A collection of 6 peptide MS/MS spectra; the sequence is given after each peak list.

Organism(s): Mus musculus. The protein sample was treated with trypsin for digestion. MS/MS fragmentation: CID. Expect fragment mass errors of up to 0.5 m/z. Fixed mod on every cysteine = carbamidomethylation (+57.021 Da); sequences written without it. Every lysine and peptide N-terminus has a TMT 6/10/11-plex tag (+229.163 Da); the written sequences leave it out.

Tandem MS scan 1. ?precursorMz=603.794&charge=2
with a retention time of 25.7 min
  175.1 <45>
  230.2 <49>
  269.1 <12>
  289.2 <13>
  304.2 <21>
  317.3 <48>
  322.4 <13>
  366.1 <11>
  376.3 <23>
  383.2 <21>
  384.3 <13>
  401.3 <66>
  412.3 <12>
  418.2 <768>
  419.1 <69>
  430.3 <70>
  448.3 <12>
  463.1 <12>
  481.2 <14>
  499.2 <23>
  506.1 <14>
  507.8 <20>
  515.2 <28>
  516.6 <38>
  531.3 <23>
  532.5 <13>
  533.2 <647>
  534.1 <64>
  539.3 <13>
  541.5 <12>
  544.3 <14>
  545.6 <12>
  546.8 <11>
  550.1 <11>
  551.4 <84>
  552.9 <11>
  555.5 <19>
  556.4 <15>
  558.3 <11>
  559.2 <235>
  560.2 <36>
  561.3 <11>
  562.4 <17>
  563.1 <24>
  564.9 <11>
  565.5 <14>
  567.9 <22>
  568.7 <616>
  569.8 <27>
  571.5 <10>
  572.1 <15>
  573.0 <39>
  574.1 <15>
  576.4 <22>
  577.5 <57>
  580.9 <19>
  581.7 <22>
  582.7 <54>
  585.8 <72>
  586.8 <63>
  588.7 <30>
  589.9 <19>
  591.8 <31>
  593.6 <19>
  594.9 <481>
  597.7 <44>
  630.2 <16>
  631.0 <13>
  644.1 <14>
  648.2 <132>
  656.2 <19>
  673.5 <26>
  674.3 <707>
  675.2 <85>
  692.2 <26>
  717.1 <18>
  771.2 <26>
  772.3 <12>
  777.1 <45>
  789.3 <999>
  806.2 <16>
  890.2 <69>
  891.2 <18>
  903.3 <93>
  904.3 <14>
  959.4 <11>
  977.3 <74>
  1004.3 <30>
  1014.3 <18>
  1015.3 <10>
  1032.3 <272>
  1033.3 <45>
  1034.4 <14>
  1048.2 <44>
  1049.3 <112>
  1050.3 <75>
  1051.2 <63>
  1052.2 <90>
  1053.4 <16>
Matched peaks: 175.1 -> y1 +R | 304.2 -> y2 +E | 418.2 -> y3 +N | 533.2 -> y4 +D | 648.2 -> y5 +D | 777.1 -> y6 +E | 890.2 -> y7 +L | 430.3 -> b2 +SL | 559.2 -> b3 +E | 674.3 -> b4 +D | 789.3 -> b5 +D | 903.3 -> b6 +N | 1032.3 -> b7 +E | 515.2 -> y4-H2O | 771.2 -> b5-H2O | 531.3 -> a3 | 594.9 -> precursor-H2O++ | 419.1 -> y3 M+1 | 534.1 -> y4 M+1 | 560.2 -> b3 M+1 | 675.2 -> b4 M+1 | 772.3 -> b5-H2O M+1 | 891.2 -> y7 M+1 | 904.3 -> b6 M+1 | 1033.3 -> b7 M+1
Assignment: SLEDDNER (confident)
Intensity explained: 66%

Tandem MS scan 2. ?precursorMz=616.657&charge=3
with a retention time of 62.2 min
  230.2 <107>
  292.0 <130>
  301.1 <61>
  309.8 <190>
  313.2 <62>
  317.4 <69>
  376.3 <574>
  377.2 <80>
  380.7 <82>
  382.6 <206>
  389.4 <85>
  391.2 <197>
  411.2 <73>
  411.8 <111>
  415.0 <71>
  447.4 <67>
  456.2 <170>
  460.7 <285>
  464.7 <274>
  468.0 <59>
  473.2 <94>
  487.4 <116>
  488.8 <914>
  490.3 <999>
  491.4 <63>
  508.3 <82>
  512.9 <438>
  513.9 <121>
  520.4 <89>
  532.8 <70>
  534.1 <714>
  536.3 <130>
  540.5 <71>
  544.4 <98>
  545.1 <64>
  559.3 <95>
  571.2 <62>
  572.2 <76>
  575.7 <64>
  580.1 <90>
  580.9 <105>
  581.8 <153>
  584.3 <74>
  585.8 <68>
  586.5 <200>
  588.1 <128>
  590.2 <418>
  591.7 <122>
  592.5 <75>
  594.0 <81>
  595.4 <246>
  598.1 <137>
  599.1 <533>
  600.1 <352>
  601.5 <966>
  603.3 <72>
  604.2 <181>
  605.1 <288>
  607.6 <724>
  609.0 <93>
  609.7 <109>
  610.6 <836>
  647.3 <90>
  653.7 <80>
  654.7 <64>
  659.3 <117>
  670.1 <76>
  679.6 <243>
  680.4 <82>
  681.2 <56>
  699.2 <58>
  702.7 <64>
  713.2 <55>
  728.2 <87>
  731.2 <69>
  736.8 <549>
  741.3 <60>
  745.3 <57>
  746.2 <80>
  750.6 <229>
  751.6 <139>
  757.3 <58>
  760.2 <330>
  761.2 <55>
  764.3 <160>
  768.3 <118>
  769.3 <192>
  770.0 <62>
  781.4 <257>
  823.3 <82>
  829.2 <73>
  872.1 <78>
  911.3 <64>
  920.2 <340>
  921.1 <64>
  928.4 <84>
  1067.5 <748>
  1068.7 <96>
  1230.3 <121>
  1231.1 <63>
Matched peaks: 376.3 -> y1 +K | 490.3 -> y2 +N | 309.8 -> y3++ +Q | 781.4 -> y4 +Y | 391.2 -> y4++ | 928.4 -> y5 +F | 464.7 -> y5++ | 601.5 -> y7++ +IC | 487.4 -> b3 +TGV | 647.3 -> b4 +C | 380.7 -> b5++ +I | 460.7 -> b6++ +C | 1067.5 -> b7 +F | 534.1 -> b7++ | 736.8 -> b10++ +YQN | 473.2 -> y2-NH3 | 610.6 -> precursor-H2O+++ | 377.2 -> y1 M+1 | 491.4 -> y2 M+1
Assignment: TGVCICFYQNK (confident)
Intensity explained: 39%

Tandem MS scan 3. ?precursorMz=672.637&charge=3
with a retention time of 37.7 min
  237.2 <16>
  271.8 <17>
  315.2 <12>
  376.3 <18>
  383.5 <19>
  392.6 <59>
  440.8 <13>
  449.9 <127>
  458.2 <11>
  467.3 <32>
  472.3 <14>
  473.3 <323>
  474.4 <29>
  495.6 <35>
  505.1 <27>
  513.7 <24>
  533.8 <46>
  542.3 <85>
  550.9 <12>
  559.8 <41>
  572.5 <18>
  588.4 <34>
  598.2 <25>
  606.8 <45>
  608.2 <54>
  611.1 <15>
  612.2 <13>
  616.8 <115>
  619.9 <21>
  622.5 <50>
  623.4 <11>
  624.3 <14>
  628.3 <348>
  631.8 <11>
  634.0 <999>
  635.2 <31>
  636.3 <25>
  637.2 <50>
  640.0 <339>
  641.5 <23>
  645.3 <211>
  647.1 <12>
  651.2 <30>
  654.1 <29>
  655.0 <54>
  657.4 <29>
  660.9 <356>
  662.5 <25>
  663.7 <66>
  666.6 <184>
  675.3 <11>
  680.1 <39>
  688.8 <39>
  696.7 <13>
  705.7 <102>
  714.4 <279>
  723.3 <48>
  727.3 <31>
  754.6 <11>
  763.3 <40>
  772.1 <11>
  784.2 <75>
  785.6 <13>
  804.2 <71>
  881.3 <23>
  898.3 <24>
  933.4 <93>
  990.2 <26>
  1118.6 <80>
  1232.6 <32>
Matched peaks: 473.3 -> y2 +PK | 727.3 -> y4 +SS[Phospho] | 784.2 -> y5 +G | 392.6 -> y5++ | 898.3 -> y6 +N | 449.9 -> y6++ | 513.7 -> y7++ +Q | 606.8 -> y9++ +EG | 588.4 -> b4 | 804.2 -> b6 +SE | 933.4 -> b7 +E | 467.3 -> b7++ | 990.2 -> b8 +G | 495.6 -> b8++ | 1118.6 -> b9 +Q | 559.8 -> b9++ | 1232.6 -> b10 +N | 616.8 -> b10++ | 645.3 -> b11++ +G | 688.8 -> b12++ +S | 881.3 -> y6-NH3 | 705.7 -> y11-H2O++ | 723.3 -> b13-H3PO4++ | 763.3 -> b13-H2O++ | 542.3 -> y3-H3PO4 or y8++ | 640.0 -> precursor-H3PO4+++ | 666.6 -> precursor-H2O+++ | 474.4 -> y2 M+1
Assignment: GDDASEEGQNGSS[Phospho]PK (confident)
Intensity explained: 45%

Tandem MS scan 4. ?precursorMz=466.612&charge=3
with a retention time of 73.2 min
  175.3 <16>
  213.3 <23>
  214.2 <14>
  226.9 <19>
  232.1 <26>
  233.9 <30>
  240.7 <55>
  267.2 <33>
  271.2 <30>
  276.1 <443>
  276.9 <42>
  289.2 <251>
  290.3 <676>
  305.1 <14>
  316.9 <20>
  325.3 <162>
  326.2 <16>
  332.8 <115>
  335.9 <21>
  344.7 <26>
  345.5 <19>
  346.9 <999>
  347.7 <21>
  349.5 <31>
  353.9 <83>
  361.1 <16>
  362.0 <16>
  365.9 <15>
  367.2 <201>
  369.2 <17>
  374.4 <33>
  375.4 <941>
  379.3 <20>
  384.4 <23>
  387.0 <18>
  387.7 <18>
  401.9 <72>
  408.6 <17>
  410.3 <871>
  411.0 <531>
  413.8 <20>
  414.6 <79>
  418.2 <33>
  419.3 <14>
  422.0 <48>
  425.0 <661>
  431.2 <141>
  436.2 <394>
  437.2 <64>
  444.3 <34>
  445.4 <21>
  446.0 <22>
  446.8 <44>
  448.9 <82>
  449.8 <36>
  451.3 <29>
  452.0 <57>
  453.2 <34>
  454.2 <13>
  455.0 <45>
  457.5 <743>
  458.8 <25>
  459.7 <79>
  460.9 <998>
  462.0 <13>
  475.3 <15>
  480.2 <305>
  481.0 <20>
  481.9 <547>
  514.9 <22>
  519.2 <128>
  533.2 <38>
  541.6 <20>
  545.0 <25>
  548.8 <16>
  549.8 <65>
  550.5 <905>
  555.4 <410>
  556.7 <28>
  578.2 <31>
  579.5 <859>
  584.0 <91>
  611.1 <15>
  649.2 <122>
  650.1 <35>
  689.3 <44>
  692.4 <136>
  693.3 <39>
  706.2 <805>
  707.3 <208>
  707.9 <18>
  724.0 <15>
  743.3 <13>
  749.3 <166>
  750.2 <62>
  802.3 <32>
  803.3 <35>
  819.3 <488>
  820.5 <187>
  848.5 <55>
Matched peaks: 232.1 -> y2 +GR | 289.2 -> y3 +G | 436.2 -> y4 +F | 276.1 -> y5++ +N | 649.2 -> y6 +V | 325.3 -> y6++ | 706.2 -> y7 +G | 353.9 -> y7++ | 819.3 -> y8 +L | 410.3 -> y8++ | 459.7 -> y9++ +V | 367.2 -> b1 +H | 480.2 -> b2 +I | 290.3 -> b3++ +V | 692.4 -> b4 +L | 346.9 -> b4++ | 749.3 -> b5 +G | 375.4 -> b5++ | 848.5 -> b6 +V | 425.0 -> b6++ | 481.9 -> b7++ +N | 555.4 -> b8++ +F | 584.0 -> b9++ +G | 460.9 -> precursor-H2O+++ | 437.2 -> y4 M+1 | 650.1 -> y6 M+1 | 693.3 -> b4 M+1 | 707.3 -> y7 M+1 | 750.2 -> b5 M+1 | 820.5 -> y8 M+1
Assignment: HIVLGVNFGGR (confident)
Intensity explained: 67%

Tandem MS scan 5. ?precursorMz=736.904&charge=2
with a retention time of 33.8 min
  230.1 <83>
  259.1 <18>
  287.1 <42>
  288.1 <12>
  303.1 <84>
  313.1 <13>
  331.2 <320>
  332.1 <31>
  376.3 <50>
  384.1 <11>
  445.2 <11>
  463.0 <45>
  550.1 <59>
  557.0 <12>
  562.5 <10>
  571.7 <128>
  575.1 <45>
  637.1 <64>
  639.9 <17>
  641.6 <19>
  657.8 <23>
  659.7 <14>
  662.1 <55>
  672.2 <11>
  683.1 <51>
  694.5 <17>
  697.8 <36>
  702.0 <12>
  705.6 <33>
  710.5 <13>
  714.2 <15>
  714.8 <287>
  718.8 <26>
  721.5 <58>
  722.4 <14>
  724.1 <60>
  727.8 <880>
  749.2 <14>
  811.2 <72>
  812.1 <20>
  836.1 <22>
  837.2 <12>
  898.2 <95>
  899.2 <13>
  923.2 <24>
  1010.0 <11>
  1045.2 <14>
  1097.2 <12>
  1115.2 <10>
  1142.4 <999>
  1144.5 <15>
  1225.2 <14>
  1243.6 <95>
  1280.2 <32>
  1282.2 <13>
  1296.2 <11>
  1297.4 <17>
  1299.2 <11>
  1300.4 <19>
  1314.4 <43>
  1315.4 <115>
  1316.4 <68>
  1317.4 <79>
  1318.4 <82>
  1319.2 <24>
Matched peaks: 376.3 -> y1 +K | 463.0 -> y2 +S | 550.1 -> y3 +S | 637.1 -> y4 +S | 724.1 -> y5 +S | 811.2 -> y6 +S | 898.2 -> y7 +S | 1142.4 -> y9 +PF | 571.7 -> y9++ | 331.2 -> b1 +T | 575.1 -> b3 +PF | 662.1 -> b4 +S | 836.1 -> b6 +SS | 923.2 -> b7 +S | 303.1 -> a1 | 727.8 -> precursor-H2O++ | 812.1 -> y6 M+1 | 837.2 -> b6 M+1 | 899.2 -> y7 M+1
Assignment: TPFSSSSSSK (confident)
Intensity explained: 66%

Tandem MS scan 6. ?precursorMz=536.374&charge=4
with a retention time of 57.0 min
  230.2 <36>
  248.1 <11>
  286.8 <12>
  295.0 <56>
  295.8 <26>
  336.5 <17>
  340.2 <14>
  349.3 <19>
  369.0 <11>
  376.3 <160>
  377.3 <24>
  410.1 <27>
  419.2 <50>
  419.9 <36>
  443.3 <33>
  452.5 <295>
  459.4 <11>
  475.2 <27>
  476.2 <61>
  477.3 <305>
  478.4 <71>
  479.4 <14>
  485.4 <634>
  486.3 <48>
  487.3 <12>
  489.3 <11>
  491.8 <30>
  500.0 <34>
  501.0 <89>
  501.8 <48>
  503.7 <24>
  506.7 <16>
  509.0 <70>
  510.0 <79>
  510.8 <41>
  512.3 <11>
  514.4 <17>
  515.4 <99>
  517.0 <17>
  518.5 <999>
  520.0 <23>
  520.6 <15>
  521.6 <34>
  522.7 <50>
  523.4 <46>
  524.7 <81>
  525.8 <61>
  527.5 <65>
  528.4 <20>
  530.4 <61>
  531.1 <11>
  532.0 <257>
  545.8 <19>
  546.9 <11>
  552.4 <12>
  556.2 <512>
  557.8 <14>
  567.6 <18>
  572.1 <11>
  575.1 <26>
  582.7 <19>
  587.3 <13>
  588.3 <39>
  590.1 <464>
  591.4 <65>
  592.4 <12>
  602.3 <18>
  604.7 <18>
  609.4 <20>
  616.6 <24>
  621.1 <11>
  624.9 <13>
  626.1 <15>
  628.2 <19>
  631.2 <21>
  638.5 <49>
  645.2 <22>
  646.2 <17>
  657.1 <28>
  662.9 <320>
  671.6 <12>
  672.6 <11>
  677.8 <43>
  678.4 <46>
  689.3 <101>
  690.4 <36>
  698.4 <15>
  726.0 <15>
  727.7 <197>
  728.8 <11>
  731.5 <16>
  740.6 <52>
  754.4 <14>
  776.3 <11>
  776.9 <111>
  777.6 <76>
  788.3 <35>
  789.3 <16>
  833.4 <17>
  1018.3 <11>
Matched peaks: 376.3 -> y1 +K | 477.3 -> y2 +T | 689.3 -> y4 +VL | 788.3 -> y5 +V | 501.0 -> y7++ +IV | 452.5 -> b6+++ | 727.7 -> b7++ +V | 485.4 -> b7+++ | 776.9 -> b8++ +V | 518.5 -> b8+++ | 556.2 -> b9+++ +L | 590.1 -> y3 or b10+++ | 532.0 -> precursor-H2O++++ | 377.3 -> y1 M+1 | 478.4 -> y2 M+1 | 690.4 -> y4 M+1 | 789.3 -> y5 M+1
Assignment: TKKPIVVVLTK (confident)
Intensity explained: 62%